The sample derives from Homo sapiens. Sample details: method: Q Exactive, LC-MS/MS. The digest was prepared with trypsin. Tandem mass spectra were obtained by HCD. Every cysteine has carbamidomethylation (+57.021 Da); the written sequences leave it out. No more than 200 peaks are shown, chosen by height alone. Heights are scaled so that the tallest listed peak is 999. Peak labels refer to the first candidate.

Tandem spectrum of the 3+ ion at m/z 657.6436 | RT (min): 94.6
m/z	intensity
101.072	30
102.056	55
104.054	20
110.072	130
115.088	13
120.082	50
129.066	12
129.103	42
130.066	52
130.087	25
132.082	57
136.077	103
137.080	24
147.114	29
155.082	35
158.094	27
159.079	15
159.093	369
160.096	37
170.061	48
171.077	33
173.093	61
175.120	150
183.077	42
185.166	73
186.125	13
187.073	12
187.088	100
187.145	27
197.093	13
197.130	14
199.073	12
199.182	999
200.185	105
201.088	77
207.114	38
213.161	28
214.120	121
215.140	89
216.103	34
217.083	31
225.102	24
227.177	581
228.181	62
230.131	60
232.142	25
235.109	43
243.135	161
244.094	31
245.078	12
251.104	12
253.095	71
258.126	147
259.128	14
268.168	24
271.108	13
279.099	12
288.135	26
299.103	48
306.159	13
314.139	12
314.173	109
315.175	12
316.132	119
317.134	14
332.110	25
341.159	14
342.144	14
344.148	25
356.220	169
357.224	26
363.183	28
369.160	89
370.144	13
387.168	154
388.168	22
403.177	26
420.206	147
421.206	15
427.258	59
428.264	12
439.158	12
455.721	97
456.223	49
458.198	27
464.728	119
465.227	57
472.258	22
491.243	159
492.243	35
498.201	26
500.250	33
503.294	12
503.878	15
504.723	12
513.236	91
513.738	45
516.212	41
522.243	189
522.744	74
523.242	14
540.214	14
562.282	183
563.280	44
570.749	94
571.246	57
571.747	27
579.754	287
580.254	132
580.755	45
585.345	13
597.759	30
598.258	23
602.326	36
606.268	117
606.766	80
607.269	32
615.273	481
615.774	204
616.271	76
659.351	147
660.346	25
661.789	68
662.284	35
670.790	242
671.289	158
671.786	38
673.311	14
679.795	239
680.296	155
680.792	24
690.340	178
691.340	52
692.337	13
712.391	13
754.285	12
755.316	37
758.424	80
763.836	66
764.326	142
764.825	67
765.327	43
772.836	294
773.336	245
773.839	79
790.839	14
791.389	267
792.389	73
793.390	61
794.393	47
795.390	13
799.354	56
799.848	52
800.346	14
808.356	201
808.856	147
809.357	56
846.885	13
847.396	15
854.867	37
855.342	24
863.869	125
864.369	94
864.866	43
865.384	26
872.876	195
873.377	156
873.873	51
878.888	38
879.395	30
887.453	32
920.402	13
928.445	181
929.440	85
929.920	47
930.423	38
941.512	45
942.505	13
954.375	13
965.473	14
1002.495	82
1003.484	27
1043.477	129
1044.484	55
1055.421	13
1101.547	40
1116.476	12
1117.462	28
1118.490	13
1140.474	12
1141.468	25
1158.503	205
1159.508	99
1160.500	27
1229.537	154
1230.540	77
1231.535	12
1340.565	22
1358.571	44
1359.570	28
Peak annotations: y1 175.12, y2 306.16, y3 363.18, y4 420.21, y5 491.24, y6 562.28, y7 690.34, y8 791.39, y9^2+ 464.73, y10^2+ 522.24, y11 1158.50, y11^2+ 579.75, y12 1229.54, y12^2+ 615.27, y13 1358.57, y13^2+ 679.80, y14^2+ 772.84, y15^2+ 808.36, y16^2+ 872.88, b2 227.18, b3 356.22, b4 427.26, b8 928.45, b9 1043.48, y1-NH3 158.09, y4-NH3 403.18, y7-NH3 673.31, y9-H2O^2+ 455.72, y10-H2O^2+ 513.24, y11-NH3 1141.47, y11-H2O^2+ 570.75, y12-H2O^2+ 606.27, y13-H2O 1340.57, y13-H2O^2+ 670.79, y14-H2O^2+ 763.84, y14-NH3^2+ 764.33, y15-H2O^2+ 799.35, y16-H2O^2+ 863.87, a2 199.18, internal-AG 129.07, internal-AN(deam)-CO 159.08, internal-EA-CO 173.09, internal-EA-H2O 183.08, internal-AN(deam) 187.07, internal-EA 201.09, internal-LE-CO 215.14, internal-AW-CO 230.13, internal-LE 243.14, internal-DH 253.10, internal-AW 258.13, internal-WE-CO 288.14, internal-LEA 314.17, internal-WE 316.13, internal-EAW-H2O 369.16, internal-EAW 387.17, internal-AN(deam)DH 439.16, internal-LEAW 500.25, internal-EAWE 516.21, immonium Q 101.07, immonium E 102.06, immonium M 104.05, immonium H 110.07, immonium W 159.09, immonium W 13C 160.10, a2 13C 200.19, b2 13C 228.18, internal-AW 13C 259.13, internal-LEA 13C 315.18, internal-WE 13C 317.13, b3 13C 357.22, internal-EAW 13C 388.17, y4 13C 421.21, b4 13C 428.26, y9-H2O^2+ 13C 456.22, y9^2+ 13C 465.23, y5 13C 492.24, y10-H2O^2+ 13C 513.74, y10^2+ 13C 522.74, y10^2+ 13C2 523.24, y11-H2O^2+ 13C 571.25, y11-H2O^2+ 13C2 571.75, y11^2+ 13C 580.25, y11^2+ 13C2 580.76, y12-H2O^2+ 13C 606.77, y12-H2O^2+ 13C2 607.27, y12^2+ 13C 615.77, y12^2+ 13C2 616.27, y13-H2O^2+ 13C 671.29, y13-H2O^2+ 13C2 671.79, y13^2+ 13C 680.30, y13^2+ 13C2 680.79, y7 13C 691.34, y7 13C2 692.34, y14-NH3^2+ 13C 764.83, y14-NH3^2+ 13C2 765.33, y14^2+ 13C 773.34, y14^2+ 13C2 773.84, y8 13C 792.39, y8 13C2 793.39, y8 13C3 794.39, y15-H2O^2+ 13C 799.85, y15-H2O^2+ 13C2 800.35, y15^2+ 13C 808.86, y15^2+ 13C2 809.36, y16-H2O^2+ 13C 864.37, y16-H2O^2+ 13C2 864.87, y16^2+ 13C 873.38, y16^2+ 13C2 873.87, b8 13C 929.44, b9 13C 1044.48, y11 13C 1159.51, y12 13C 1230.54, y12 13C2 1231.54, y13 13C 1359.57
Leading candidate: ILEAWEAN(deam)DHTQAAGGMR
Conf.: 99%
Other contenders: none close
Calculated mass: 1969.8952 Da | Mass error: +7.0 ppm | Explained intensity: 81% | Bonds covered: 16 of 17 | Protein's organism: Homo sapiens | Stretches of unproven order: none